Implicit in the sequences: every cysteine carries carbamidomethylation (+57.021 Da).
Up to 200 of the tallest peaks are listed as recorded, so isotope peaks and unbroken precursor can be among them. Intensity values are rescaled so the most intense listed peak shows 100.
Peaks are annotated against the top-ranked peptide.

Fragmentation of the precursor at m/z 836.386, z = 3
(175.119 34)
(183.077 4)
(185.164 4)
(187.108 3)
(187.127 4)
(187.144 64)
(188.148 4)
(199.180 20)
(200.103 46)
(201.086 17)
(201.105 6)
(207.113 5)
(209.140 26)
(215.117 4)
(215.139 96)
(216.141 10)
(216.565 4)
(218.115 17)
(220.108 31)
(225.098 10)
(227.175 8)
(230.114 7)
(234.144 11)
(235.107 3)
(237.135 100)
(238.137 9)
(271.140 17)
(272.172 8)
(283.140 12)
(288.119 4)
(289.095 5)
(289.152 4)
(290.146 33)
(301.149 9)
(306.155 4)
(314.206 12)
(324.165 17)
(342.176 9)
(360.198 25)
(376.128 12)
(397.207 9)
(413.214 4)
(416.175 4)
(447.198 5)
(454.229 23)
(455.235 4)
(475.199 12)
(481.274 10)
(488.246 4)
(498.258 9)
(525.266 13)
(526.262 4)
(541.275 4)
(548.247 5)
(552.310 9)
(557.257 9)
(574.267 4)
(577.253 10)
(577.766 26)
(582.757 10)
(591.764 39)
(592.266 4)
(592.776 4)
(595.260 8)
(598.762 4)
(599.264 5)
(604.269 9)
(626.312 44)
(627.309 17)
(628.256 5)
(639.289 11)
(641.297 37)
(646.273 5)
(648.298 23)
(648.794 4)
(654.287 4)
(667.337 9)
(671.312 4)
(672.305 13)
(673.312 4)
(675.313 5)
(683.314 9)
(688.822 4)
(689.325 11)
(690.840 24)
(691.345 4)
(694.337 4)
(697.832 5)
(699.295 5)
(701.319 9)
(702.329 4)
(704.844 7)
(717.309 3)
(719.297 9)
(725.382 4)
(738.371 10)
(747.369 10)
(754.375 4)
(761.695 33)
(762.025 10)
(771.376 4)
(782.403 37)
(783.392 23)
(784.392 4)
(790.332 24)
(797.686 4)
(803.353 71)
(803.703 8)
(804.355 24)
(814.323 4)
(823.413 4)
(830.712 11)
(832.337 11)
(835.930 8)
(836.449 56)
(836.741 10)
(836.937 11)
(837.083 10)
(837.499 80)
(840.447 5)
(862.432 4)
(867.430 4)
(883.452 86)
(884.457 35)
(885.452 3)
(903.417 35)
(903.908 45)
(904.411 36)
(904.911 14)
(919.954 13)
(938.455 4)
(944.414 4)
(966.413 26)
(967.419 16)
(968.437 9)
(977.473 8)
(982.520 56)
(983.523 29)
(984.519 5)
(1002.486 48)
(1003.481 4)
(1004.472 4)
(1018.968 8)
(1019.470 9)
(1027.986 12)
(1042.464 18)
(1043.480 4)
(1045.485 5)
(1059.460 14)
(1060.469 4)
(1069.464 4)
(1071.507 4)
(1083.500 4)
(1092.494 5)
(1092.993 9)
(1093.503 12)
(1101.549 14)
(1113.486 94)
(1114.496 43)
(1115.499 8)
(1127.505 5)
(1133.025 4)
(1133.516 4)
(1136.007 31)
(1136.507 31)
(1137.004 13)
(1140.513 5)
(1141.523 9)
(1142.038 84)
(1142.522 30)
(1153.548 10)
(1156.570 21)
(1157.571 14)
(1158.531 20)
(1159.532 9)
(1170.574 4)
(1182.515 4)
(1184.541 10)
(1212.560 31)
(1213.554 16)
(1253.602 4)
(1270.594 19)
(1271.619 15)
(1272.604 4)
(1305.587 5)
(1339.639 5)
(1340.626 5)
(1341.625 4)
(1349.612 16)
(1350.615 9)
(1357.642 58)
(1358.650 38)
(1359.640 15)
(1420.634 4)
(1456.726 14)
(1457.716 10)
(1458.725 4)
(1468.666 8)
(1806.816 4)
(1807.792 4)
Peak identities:
m/z 175.119: y(1)
m/z 290.146: y(2)
m/z 577.253: y(5)
m/z 803.353: y(7)
m/z 966.413: y(8)
m/z 1113.486: y(9)
m/z 557.257: y(9)(2+)
m/z 1212.560: y(10)
m/z 1349.612: y(11)
m/z 675.313: y(11)(2+)
m/z 1420.634: y(12)
m/z 1806.816: y(16)
m/z 903.908: y(16)(2+)
m/z 968.437: y(17)(2+)
m/z 1018.968: y(18)(2+)
m/z 1092.494: y(19)(2+)
m/z 1136.007: y(20)(2+)
m/z 237.135: b(2)
m/z 324.165: b(3)
m/z 701.319: b(6)
m/z 1158.531: b(11)
m/z 648.298: b(12)(2+)
m/z 697.832: b(13)(2+)
m/z 771.376: b(14)(2+)
m/z 475.199: y(8)-NH3(2+)
m/z 548.247: y(9)-H2O(2+)
m/z 1083.500: y(19)-H2O(2+)
m/z 1127.505: y(20)-NH3(2+)
m/z 306.155: b(3)-H2O
m/z 683.314: b(6)-H2O
m/z 1069.464: b(10)-H2O
m/z 1140.513: b(11)-H2O
m/z 639.289: b(12)-H2O(2+)
m/z 688.822: b(13)-H2O(2+)
m/z 209.140: a(2)
m/z 830.712: precursor-NH3(3+)
m/z 230.114: internal GTA
m/z 288.119: internal ATD
m/z 238.137: b(2) iso1
m/z 648.794: b(12)(2+) iso1
m/z 702.329: b(6) iso1
m/z 804.355: y(7) iso1
m/z 904.411: y(16)(2+) iso1
m/z 904.911: y(16)(2+) iso2
m/z 967.419: y(8) iso1
m/z 1019.470: y(18)(2+) iso1
m/z 1092.993: y(19)(2+) iso1
m/z 1093.503: y(19)(2+) iso2
m/z 1114.496: y(9) iso1
m/z 1115.499: y(9) iso2
m/z 1136.507: y(20)(2+) iso1
m/z 1137.004: y(20)(2+) iso2
m/z 1159.532: b(11) iso1
m/z 1213.554: y(10) iso1
m/z 1350.615: y(11) iso1
Top candidate: VHSFTEPMGTAHVFYPEATDDR [strong, 90%]
Modified residues: none; Chemical formula: C111H159N29O36S; Intensity explained: 32%; Bond coverage: 14 of 21; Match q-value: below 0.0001; Species: Frankia alni

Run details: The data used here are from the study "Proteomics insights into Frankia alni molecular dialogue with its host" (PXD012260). Biological source: Frankia alni ACN14a. Sample conditions: strain: ACN14a. Protein cleavage by trypsin. Spectrometer: Q Exactive.